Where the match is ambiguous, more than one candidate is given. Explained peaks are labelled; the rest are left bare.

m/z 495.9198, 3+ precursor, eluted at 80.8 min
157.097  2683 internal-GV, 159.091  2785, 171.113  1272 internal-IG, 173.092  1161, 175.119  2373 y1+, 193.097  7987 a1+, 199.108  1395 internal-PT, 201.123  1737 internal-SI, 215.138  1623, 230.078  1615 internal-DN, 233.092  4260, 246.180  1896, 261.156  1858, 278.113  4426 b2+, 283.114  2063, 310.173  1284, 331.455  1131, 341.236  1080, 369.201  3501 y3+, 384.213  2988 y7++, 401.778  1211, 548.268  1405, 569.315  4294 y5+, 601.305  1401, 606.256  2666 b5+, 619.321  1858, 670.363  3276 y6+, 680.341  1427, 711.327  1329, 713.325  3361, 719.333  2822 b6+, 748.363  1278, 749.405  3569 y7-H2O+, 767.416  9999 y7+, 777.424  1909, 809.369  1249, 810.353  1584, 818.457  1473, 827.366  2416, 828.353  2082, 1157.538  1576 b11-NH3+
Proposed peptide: [Carbamidomethyl]-YGVDNLPTSIGHR, probability 70% or anything else, probability 30%
Measured neutral mass: 1484.738 Da

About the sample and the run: Biological source: Aquifex aeolicus. For digestion, trypsin was used. Acquisition details: instrument Q Exactive, fragmentation HCD.